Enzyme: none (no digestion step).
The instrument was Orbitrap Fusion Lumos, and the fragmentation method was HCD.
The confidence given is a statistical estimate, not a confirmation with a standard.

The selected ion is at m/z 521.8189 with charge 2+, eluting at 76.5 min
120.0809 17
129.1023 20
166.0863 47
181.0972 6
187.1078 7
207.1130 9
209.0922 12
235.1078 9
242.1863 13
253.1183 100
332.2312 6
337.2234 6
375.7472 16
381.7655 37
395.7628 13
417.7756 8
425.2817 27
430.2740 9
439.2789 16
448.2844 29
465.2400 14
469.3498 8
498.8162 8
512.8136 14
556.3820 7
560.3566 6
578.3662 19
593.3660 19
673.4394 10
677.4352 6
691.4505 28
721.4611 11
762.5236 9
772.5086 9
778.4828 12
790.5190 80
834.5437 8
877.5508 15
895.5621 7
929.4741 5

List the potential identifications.
[-17.0265]-QPLKKLVSF (secure)

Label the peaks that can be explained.
m/z 120.0809: Imm-F
m/z 166.0863: y1
m/z 181.0972: a2
m/z 187.1078: internal VS
m/z 209.0922: b2
m/z 235.1078: y2-H2O
m/z 242.1863: internal LK
m/z 253.1183: y2
m/z 337.2234: b6-H2O^2
m/z 395.7628: b7^2
m/z 417.7756: y7^2
m/z 430.2740: b8-H2O^2
m/z 439.2789: b8^2
m/z 469.3498: internal KKLV
m/z 512.8136: prec-H2O^2
m/z 560.3566: b5-H2O
m/z 578.3662: b5
m/z 593.3660: y5
m/z 673.4394: b6-H2O
m/z 691.4505: b6
m/z 721.4611: y6
m/z 762.5236: a7
m/z 772.5086: b7-H2O
m/z 790.5190: b7
m/z 834.5437: y7
m/z 877.5508: b8

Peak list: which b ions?
b2, b5, b6, b7 and b8.

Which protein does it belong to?
Schlafen family member 5 (SLFN5, Q08AF3), residues 613 to 621.